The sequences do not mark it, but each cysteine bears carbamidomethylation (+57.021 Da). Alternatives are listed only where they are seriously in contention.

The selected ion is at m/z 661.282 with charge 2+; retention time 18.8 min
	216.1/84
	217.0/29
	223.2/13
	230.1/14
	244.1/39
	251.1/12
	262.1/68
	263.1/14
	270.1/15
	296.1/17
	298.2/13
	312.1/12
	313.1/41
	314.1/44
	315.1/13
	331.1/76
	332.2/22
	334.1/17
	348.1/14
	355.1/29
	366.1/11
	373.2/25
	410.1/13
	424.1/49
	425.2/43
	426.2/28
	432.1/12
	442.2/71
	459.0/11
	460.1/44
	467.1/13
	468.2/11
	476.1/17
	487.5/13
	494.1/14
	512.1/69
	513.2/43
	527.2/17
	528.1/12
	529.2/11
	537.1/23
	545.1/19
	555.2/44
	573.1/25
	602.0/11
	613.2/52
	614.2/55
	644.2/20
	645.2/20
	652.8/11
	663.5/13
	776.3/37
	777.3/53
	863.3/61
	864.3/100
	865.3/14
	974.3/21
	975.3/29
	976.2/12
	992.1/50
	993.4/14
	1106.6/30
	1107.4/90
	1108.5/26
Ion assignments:
216.1 → b2
262.1 → y2
313.1 → b3-18
314.1 → b3-17
331.1 → b3
442.2 → b4-17
459.0 → b4
512.1 → y4
613.2 → y5
776.3 → y6
863.3 → y7
974.3 → y8-17
1106.6 → y9
Best hit: TNDQSYTSYDK
Conf.: 0.99
Close rivals: -
Formula: C55H80N14O24; Calculated monoisotopic mass: 1320.5470 Da; Matched intensity: 34%; Bonds covered: 7 of 10; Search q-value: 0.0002; Neutral mass: 1320.549 Da

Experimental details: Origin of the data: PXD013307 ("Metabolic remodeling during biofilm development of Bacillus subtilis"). Organism of origin: Bacillus subtilis subsp. subtilis NCIB 3610 = ATCC 6051 = DSM 10. Conditions of this sample: strain: NCIB 3610; material: pellicle biofilm cells; time: 32 h. The peptides come from proteins digested with trypsin. The technique used to fragment the peptides was HCD. The fragment scans are low resolution (about ±0.5 m/z).